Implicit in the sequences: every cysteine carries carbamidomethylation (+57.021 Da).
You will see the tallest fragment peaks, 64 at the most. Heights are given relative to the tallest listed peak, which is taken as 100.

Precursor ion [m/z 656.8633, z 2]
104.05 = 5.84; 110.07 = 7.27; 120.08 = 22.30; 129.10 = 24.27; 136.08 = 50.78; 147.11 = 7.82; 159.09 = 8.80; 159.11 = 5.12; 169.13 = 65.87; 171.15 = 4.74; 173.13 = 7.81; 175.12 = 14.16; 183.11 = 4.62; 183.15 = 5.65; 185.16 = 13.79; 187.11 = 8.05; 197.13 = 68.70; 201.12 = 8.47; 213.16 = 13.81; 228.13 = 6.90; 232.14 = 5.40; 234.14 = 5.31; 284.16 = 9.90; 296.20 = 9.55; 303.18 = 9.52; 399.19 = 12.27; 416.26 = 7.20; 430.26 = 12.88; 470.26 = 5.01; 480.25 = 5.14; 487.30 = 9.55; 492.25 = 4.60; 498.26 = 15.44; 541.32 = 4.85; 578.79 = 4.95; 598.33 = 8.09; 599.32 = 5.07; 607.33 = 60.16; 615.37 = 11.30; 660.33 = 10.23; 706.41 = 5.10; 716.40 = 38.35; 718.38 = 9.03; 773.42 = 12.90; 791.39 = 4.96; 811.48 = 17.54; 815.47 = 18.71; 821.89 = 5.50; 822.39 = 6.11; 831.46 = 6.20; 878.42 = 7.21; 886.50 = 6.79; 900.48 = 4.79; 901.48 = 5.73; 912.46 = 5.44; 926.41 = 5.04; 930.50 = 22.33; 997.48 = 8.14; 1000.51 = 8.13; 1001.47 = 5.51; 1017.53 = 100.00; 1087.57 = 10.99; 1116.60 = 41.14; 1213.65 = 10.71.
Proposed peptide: VPVSDVTQALAGR (prob. 99%)
Modifications: none; Chemical formula: C56H97N17O19; Calculated monoisotopic mass: 1311.7147 Da; Precursor error: -2.0 ppm; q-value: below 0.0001
Fragment annotation: 175.12 y1; 232.14 y2; 303.18 y3; 416.26 y4; 487.30 y5; 716.40 y7; 815.47 y8; 930.50 y9; 1017.53 y10; 1116.60 y11; 1213.65 y12; 607.33 y12(2+); 197.13 b2; 296.20 b3; 498.26 b5; 598.33 y6-17; 1000.51 y10-17; 480.25 b5-18; 169.13 a2; 470.26 a5; 159.11 int(VS-28); 173.13 int(VT-28); 183.11 int(VT-18); 187.11 int(VS); 201.12 int(VT); 284.16 int(PVS); 399.19 int(PVSD)

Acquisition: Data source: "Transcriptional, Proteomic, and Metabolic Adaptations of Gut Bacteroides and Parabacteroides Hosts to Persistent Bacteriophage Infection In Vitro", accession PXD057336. Enzyme: trypsin. Fragmentation by HCD; spectra measured on Orbitrap Exploris 480.